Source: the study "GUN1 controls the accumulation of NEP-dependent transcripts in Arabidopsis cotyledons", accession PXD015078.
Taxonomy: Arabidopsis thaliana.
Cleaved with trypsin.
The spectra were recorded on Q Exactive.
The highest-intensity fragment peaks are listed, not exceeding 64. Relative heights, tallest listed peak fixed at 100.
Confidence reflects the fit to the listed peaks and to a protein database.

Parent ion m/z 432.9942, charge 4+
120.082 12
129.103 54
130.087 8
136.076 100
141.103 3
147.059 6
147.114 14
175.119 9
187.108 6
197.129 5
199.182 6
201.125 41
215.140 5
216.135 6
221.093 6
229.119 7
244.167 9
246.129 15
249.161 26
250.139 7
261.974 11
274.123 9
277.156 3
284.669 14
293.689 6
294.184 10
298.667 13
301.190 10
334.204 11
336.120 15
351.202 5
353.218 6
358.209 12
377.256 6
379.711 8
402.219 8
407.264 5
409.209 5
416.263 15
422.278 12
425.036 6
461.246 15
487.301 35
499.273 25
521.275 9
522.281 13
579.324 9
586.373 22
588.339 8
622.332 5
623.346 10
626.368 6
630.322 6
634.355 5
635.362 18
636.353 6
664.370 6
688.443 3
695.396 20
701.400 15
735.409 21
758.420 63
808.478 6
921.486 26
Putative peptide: C(+71.04)VKPPVIYGDVSRPK
Chance of being right: 75%
Precursor neutral mass: 1727.948 Da
Fragment assignments:
136.076,Imm-Y
758.420,y7
129.103,y1-H2O
487.301,y4
921.486,y8
249.161,internal IY-CO
499.273,b4
586.373,y5
695.396,b6
701.400,y6
461.246,y8++
246.129,a2
336.120,internal YGD
147.114,y1
298.667,b5++
422.278,internal VKPP
294.184,internal PPV
274.123,b2
244.167,y2
130.087,y1-NH3
402.219,b3
379.711,y7++
250.139,b4++
147.059,a1
664.370,y12++
808.478,b7
293.689,y5++
221.093,internal YG
187.108,internal VS
197.129,internal PV
351.202,y6++
277.156,internal IY